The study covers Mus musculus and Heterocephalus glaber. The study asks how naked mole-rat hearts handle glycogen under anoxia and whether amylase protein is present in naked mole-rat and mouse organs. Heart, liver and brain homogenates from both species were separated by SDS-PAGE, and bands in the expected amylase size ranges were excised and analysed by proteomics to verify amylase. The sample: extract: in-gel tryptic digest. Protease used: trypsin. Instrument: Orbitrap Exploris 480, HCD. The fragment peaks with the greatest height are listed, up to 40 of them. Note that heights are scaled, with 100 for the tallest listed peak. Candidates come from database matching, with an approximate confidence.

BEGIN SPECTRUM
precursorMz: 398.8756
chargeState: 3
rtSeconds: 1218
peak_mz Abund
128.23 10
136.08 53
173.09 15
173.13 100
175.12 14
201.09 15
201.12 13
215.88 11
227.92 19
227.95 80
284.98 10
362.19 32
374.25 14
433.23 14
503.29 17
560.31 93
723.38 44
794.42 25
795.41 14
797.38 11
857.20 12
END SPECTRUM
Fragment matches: 175.12 is y1; 374.25 is y3; 503.29 is y4; 560.31 is y5; 723.38 is y6; 362.19 is y6 2+; 794.42 is y7; 433.23 is y8 2+; 201.12 is b2; 173.13 is a2; 173.09 is internal EA-CO; 201.09 is internal EA; 136.08 is imm(Y)
Putative peptide: SLEAAYGEAKR, probability 99%
PTMs: none
Theoretical neutral mass: 1193.6041 Da
Share of listed intensity explained: 73%